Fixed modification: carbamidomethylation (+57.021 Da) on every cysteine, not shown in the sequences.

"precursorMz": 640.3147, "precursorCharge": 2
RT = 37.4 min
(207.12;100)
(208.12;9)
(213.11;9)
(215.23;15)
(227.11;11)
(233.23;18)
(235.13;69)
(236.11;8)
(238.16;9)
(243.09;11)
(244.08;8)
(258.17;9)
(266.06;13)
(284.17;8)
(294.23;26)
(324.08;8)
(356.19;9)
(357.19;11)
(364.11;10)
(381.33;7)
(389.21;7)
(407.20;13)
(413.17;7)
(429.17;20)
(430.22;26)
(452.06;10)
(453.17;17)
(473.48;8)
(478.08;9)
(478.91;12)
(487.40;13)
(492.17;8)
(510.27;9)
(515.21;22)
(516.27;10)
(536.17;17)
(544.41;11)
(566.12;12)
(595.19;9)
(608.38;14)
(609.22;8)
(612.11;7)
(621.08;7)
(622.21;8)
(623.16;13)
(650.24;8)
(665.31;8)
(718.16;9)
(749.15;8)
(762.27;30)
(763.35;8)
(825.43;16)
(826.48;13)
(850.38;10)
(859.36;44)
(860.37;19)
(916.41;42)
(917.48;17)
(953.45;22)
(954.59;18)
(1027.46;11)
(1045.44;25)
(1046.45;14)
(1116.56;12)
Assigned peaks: 207.12 a2, 235.13 b2, 294.23 y2, 324.08 y5-H2O^2+, 364.11 b3, 389.21 y3-H2O, 407.20 y3, 430.22 y7^2+, 536.17 y4, 665.31 y5, 762.27 y6, 763.35 y6 isotope, 859.36 y7, 860.37 y7 isotope, 916.41 y8, 917.48 y8 isotope, 1027.46 y9-H2O, 1045.44 y9, 1046.45 y9 isotope, 1116.56 y10
ID: YAEGPPEEIFK, secure, 99%
Modifications: none
Precursor mass error: +1.3 ppm
Bonds covered: 9 of 10
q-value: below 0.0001
Stretches of unproven order: F10-K11

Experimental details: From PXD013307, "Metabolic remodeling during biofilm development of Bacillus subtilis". The sample under study is from Bacillus subtilis subsp. subtilis NCIB 3610 = ATCC 6051 = DSM 10. Recorded for this sample: strain: NCIB 3610; material: pellicle biofilm cells; time: 28 h. Proteins were proteolysed with trypsin. Method used for fragmentation: HCD. Expect fragment mass errors of up to 0.5 m/z.